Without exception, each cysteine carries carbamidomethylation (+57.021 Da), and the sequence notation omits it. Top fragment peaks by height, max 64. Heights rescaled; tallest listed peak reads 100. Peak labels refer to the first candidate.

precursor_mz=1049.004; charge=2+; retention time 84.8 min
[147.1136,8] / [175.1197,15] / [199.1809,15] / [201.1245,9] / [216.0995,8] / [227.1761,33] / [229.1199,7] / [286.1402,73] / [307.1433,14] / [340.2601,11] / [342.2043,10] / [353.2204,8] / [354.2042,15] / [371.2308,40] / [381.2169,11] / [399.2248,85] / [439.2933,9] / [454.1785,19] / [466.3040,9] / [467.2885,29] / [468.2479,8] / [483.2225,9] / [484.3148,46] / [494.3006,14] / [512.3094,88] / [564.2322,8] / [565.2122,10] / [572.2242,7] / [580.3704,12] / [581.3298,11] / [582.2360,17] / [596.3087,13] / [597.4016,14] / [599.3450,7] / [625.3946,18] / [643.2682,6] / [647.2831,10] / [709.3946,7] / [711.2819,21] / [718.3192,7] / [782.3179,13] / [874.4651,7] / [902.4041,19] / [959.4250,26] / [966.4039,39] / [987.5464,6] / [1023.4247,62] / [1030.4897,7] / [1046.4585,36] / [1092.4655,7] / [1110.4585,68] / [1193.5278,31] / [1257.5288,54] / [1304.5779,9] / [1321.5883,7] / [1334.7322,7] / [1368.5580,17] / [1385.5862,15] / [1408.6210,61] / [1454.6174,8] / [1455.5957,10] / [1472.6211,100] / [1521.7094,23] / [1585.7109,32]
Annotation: y1 (147.11), internal LL-CO (199.18), internal IS (201.12), internal SQ (216.10), internal LL (227.18), internal DL (229.12), b3 (286.14), y2 (307.14), internal LLI (340.26), internal DLL (342.20), a4 (371.23), b4-H2O (381.22), b4 (399.22), y3 (454.18), a5 (484.31), b5-H2O (494.30), b5 (512.31), y4-H2O (564.23), y4-NH3 (565.21), y4 (582.24), a6 (597.40), b6 (625.39), y5-CH4SO (647.28), y5 (711.28), y6-CH4SO (718.32), y6 (782.32), y8-CH4SO (902.40), y9-CH4SO (959.43), y8 (966.40), b9 (987.55), y9 (1023.42), y10-CH4SO (1046.46), y10 (1110.46), y11-CH4SO (1193.53), y11 (1257.53), y12-CH4SO (1321.59), y12-NH3 (1368.56), y12 (1385.59), y13-CH4SO (1408.62), y13-H2O (1454.62), y13-NH3 (1455.60), y13 (1472.62), y14-CH4SO (1521.71), y14 (1585.71)
Suggested sequence: LGDLLISQFSGPSAEQM(ox)CK (confident)
Chemical formula: C89H145N23O31S2 | Calculated mass: 2095.9918 Da | Share of listed intensity explained: 86% | Cleavages seen: 15 of 18 | Organism: Homo sapiens | Precursor neutral mass: 2095.993 Da | Stretches of unproven order: L1-D3, P12-S13

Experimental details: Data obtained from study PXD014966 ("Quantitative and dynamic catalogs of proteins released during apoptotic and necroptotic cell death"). Origin (species): Homo sapiens. Sample details: time: 7 h; method: label-free. The digest was prepared with trypsin. Fragmentation by HCD.